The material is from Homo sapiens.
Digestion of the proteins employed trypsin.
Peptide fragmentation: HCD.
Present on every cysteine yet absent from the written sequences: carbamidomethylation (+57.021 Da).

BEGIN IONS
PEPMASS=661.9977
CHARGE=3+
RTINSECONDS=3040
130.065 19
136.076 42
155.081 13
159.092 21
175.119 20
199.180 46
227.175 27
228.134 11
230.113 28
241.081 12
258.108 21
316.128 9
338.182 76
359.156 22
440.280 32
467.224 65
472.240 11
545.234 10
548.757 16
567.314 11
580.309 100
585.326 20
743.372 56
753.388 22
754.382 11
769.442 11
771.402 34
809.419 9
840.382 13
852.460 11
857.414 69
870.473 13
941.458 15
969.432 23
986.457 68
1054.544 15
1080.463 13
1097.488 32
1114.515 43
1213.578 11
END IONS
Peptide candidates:
1) LLTQEWVQENYLEYR	0.99
PTMs: none; Elemental formula: C91H134N22O28; Calculated monoisotopic mass: 1982.9738 Da; Precursor mass error: -1.3 ppm; Explained intensity: 88%; Protein match: Melanoma-associated antigen 8 (MAGEA8, P43361); Protein positions: 248-262; Taxon: Homo sapiens; Neutral mass: 1982.971 Da; Residues the ladder does not order: T3-E5
Explained peaks: 136.076 -> imm(Y), 159.092 -> imm(W), 175.119 -> y1, 199.180 -> a2, 227.175 -> b2, 228.134 -> internal VQ, 230.113 -> internal TQ, 258.108 -> internal QE, 316.128 -> internal EW, 338.182 -> y2, 359.156 -> internal TQE, 467.224 -> y3, 472.240 -> internal LTQE, 545.234 -> internal TQEW, 548.757 -> y8-H2O^2, 567.314 -> b5-H2O, 580.309 -> y4, 585.326 -> b5, 743.372 -> y5, 753.388 -> b6-H2O, 754.382 -> b6-NH3, 771.402 -> b6, 840.382 -> y6-NH3, 852.460 -> b7-H2O, 857.414 -> y6, 870.473 -> b7, 969.432 -> y7-NH3, 986.457 -> y7, 1097.488 -> y8-NH3, 1114.515 -> y8, 1213.578 -> y9